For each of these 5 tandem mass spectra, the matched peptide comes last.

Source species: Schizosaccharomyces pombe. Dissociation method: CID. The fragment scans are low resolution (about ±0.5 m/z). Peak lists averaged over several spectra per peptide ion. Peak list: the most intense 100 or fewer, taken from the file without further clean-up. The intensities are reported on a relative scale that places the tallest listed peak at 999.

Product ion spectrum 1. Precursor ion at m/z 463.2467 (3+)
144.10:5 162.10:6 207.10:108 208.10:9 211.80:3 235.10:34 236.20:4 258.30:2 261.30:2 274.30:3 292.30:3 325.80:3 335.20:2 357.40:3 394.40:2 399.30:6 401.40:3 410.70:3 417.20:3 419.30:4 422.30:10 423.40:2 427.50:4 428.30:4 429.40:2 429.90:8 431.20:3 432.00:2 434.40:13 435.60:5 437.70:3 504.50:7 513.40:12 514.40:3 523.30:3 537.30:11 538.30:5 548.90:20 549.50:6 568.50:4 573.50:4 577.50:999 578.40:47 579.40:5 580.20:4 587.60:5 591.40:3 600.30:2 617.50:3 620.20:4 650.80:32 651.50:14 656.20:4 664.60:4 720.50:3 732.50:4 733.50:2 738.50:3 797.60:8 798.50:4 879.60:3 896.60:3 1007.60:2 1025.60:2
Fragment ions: [(207.10, "a2"), (235.10, "b2"), (577.50, "y10 2+"), (650.80, "y11 2+")]
Interpretation: SFGAEVFLDFKK
Certainty: 90%
Mods: none
Explained intensity: 78%

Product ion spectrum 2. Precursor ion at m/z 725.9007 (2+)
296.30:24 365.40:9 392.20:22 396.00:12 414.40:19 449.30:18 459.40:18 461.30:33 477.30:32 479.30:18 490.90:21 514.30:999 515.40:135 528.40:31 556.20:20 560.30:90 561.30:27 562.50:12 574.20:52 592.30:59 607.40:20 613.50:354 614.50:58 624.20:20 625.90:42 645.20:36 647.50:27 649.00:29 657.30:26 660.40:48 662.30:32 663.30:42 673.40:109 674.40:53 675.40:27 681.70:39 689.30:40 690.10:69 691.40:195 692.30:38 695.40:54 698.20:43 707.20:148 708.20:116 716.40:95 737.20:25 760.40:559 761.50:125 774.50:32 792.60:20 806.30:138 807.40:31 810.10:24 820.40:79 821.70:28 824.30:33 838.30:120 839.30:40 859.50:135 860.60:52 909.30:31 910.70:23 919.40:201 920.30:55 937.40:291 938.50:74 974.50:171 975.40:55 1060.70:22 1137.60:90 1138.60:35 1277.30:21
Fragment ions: [(296.30, "b3-H2O"), (477.30, "b4"), (514.30, "y4"), (515.40, "y4 isotope"), (560.30, "y9-H2O 2+"), (574.20, "b5-H2O"), (592.30, "b5"), (613.50, "y5"), (614.50, "y5 isotope"), (625.90, "y10 2+"), (673.40, "b6-H2O"), (674.40, "b6-H2O isotope"), (691.40, "b6"), (692.30, "b6 isotope"), (760.40, "y6"), (761.50, "y6 isotope"), (820.40, "b7-H2O"), (838.30, "b7"), (839.30, "b7 isotope"), (859.50, "y7"), (860.60, "y7 isotope"), (919.40, "b8-H2O"), (920.30, "b8-H2O isotope"), (937.40, "b8"), (938.50, "b8 isotope"), (974.50, "y8"), (975.40, "y8 isotope"), (1137.60, "y9"), (1138.60, "y9 isotope")]
Interpretation: LSLYDVFVPLER
Certainty: 99%
Mods: none
Explained intensity: 73%

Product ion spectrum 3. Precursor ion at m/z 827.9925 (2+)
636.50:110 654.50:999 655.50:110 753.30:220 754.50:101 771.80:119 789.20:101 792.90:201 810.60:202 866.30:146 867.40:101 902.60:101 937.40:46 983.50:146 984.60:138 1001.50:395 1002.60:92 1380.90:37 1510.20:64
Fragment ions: [(654.50, "y6"), (655.50, "y6 isotope"), (753.30, "y7"), (771.80, "y15 2+"), (789.20, "b8"), (866.30, "y8"), (867.40, "y8 isotope"), (902.60, "b9"), (937.40, "y9"), (983.50, "b10-H2O"), (1001.50, "b10"), (1002.60, "b10 isotope")]
Interpretation: ITGSVLFALVPPALEK
Certainty: 90%
Mods: none
Explained intensity: 75%

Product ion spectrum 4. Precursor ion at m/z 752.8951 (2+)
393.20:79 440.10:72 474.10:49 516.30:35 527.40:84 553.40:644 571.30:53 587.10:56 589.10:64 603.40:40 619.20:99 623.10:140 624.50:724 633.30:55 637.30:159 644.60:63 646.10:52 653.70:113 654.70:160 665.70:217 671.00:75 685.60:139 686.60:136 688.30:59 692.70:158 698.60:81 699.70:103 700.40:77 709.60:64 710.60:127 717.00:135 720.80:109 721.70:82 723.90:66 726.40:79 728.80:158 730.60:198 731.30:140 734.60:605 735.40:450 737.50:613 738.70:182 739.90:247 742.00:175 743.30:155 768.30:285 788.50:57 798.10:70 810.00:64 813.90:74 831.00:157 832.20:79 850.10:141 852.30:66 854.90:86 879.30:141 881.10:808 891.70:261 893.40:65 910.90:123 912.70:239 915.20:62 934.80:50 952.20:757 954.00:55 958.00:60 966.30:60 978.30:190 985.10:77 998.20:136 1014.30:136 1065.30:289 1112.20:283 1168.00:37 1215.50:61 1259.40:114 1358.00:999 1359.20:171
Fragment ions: [(393.20, "y3"), (440.10, "b4"), (553.40, "y4"), (653.70, "y11 2+"), (737.50, "y6"), (768.30, "b7"), (850.10, "y7"), (881.10, "b8"), (952.20, "b9"), (978.30, "y8"), (1065.30, "y9"), (1112.20, "b10"), (1259.40, "b11")]
Interpretation: Q[-17.0265]SLQSQLLAC[+57.0215]FVK
Certainty: 99%
Mods: cyclisation to pyroglutamate on Q1 and carbamidomethylation on C10
Explained intensity: 32%

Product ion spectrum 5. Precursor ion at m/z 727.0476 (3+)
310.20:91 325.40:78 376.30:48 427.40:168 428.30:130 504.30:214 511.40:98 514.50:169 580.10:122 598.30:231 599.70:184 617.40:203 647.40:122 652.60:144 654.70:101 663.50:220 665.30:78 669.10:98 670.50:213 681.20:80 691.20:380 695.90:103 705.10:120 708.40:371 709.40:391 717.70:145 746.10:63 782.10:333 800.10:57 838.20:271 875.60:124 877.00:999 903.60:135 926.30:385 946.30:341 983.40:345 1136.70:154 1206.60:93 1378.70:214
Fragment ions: [(427.40, "b4"), (504.30, "y4"), (617.40, "y5"), (652.60, "b6"), (691.20, "y11 2+"), (708.40, "b12-H2O 2+"), (717.70, "b12 2+"), (782.10, "b13 2+"), (877.00, "y14 2+"), (926.30, "y15 2+"), (946.30, "b16 2+"), (983.40, "y16 2+"), (1136.70, "y9"), (1206.60, "b10")]
Interpretation: LTIVPQFEDYVQELESLR
Certainty: 99%
Mods: none
Explained intensity: 55%